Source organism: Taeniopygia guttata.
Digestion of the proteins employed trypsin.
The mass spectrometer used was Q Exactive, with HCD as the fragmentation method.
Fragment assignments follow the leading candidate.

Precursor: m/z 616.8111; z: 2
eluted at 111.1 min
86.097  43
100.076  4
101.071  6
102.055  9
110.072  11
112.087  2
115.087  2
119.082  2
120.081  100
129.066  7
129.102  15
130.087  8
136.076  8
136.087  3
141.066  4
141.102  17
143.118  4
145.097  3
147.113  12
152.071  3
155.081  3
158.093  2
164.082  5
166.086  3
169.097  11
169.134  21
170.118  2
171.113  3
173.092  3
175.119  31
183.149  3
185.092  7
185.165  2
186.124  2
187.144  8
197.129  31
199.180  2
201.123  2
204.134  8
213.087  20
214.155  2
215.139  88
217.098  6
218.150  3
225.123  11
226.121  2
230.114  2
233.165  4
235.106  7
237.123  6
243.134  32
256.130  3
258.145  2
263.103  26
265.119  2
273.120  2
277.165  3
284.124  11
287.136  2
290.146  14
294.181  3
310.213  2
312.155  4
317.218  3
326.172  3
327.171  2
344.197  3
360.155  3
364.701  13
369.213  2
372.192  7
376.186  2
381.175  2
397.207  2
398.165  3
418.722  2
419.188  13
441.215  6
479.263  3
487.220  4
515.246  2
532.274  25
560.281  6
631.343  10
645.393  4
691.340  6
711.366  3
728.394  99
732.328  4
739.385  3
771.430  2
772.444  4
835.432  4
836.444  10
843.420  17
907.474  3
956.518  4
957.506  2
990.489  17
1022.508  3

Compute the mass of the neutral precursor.
1231.608 Da, the result of (m/z minus 1.00728) times 2.

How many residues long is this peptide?
Peptide length = 10 residues.

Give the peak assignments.
175.12: y1
290.15: y2
419.19: y3
532.27: y4
631.34: y5
728.39: y6
364.70: y6(2+)
843.42: y7
990.49: y8
243.13: b2
158.09: y1-NH3
273.12: y2-NH3
515.25: y4-NH3
711.37: y6-NH3
225.12: b2-H2O
372.19: b3-H2O
487.22: b4-H2O
102.06: a1
215.14: a2
169.13: int PV-CO
185.09: int DP-CO
197.13: int PV
213.09: int DP
235.11: int FD-CO
263.10: int FD
310.21: int PVI
312.16: int DPV
360.16: int FDP
376.19: int LFD
86.10: imm(L/I)
112.09: imm(R-NH3)
120.08: imm(F)

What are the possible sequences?
1. ELFDPVIEDR	99%

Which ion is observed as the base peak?
The ion imm(F) accounts for m/z 120.081: the immonium ion of phenylalanine.

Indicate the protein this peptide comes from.
creatine kinase (CKB, H0ZRK1), residues 135 to 144; the same sequence is also encoded elsewhere (other genes: 3).